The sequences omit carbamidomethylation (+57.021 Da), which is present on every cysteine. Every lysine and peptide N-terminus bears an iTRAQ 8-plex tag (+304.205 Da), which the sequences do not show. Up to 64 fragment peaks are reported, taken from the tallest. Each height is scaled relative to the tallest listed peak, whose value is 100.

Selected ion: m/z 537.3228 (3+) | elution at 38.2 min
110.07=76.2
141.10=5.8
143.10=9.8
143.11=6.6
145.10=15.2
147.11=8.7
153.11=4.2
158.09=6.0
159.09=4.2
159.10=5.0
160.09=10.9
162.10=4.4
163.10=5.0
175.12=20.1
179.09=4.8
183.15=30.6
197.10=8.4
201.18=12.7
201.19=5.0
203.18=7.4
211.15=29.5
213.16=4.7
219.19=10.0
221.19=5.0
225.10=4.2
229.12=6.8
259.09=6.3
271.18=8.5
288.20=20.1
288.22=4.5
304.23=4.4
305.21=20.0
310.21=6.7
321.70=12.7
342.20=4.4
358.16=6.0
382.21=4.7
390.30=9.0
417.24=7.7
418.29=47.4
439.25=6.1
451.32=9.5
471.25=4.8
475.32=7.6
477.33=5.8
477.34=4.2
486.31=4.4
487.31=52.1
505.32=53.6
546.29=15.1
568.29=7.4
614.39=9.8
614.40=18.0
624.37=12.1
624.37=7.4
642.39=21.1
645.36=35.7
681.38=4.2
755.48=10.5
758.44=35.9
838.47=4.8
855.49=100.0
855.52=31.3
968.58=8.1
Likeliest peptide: ISHLPLVEELR
Match probability: 0.99
PTMs: only the fixed ones
Elemental formula: C66[13C]7H124N19[15N]O20
Monoisotopic mass: 1608.9506 Da
Precursor mass error: -2.5 ppm
Bond coverage: 10 of 10
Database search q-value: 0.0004
From protein: DNA replication licensing factor MCM2 (Mcm2, P97310)
Order taken from the database: none
Annotated peaks:
mz,ion
855.49,y7
110.07,imm. H
505.32,b2
487.31,b2-H2O
418.29,b1
758.44,y6
645.36,y5
183.15,internal-LP-CO
211.15,internal-LP
642.39,b3
288.20,y2
175.12,y1
546.29,y4
321.70,b3 2+
755.48,b4
614.39,a3
390.30,a1
271.18,y2-NH3
197.10,internal-SH-CO
968.58,y8
417.24,y3
624.37,b3-H2O
229.12,internal-VE
310.21,internal-PLV
259.09,internal-EE
439.25,internal-PLVE
358.16,internal-VEE
158.09,y1-NH3
477.33,a2
838.47,y7-NH3
471.25,internal-LVEE
213.16,internal-LV
342.20,internal-LVE
681.38,internal-PLVEEL
225.10,internal-SH

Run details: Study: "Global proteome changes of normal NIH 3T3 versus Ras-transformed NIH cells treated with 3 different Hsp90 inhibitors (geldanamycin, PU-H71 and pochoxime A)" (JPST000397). The sample is from Mus musculus. Sample conditions: material: cultured fibroblast cells; time: 24 h treatment; medium: DMEM with 10% fetal bovine serum; mixed in run: normal NIH-3T3 and Ras-transformed NIH-3T3 cells treated with vehicle (DMSO), geldanamycin, PU-H71 or pochoxime A. Proteolysis was carried out with trypsin. The mass spectrometer used for acquisition was TripleTOF 5600.